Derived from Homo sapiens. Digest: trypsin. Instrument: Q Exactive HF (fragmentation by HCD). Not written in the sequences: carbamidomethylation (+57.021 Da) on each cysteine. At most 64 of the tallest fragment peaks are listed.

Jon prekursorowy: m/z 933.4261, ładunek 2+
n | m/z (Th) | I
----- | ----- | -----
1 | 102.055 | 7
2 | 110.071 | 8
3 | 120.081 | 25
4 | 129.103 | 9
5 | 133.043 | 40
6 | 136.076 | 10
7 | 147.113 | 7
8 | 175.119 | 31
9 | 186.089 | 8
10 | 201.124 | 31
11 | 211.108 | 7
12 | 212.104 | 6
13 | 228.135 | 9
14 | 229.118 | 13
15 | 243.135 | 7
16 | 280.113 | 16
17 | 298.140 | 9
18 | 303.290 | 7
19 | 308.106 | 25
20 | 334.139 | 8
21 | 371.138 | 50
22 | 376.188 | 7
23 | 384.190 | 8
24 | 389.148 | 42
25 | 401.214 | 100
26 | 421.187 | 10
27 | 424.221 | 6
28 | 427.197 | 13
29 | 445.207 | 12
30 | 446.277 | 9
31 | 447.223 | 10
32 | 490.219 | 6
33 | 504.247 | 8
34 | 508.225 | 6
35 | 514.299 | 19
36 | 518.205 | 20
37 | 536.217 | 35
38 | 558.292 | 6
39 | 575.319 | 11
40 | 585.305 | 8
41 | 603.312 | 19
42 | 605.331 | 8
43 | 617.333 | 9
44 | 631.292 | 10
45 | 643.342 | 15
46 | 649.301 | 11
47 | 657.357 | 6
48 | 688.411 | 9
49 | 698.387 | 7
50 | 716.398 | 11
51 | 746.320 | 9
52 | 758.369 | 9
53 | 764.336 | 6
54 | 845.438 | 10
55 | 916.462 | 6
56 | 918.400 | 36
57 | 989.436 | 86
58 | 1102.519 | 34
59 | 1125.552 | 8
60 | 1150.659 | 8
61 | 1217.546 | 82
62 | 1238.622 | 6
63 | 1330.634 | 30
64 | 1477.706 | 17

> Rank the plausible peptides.
EVCFIDIACDEIPER (firm, 99%)

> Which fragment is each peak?
a1: 102.055
imm. F: 120.081
imm. C(cam): 133.043
y1: 175.119
a2: 201.124
b2-H2O: 211.108
b2: 229.118
int. EI: 243.135
int. CF-CO: 280.113
int. CF: 308.106
b3-H2O: 371.138
int. FID: 376.188
y3-NH3: 384.190
b3: 389.148
y3: 401.214
int. CFI: 421.187
a4: 508.225
y4: 514.299
b4-H2O: 518.205
b4: 536.217
b5-H2O: 631.292
y5: 643.342
b5: 649.301
b6-H2O: 746.320
y6: 758.369
b6: 764.336
y7: 918.400
y8: 989.436
y9: 1102.519
y10: 1217.546
y11: 1330.634
y12: 1477.706

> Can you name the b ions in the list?
b2, b3, b4, b5 and b6.

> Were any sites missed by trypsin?
No site was missed.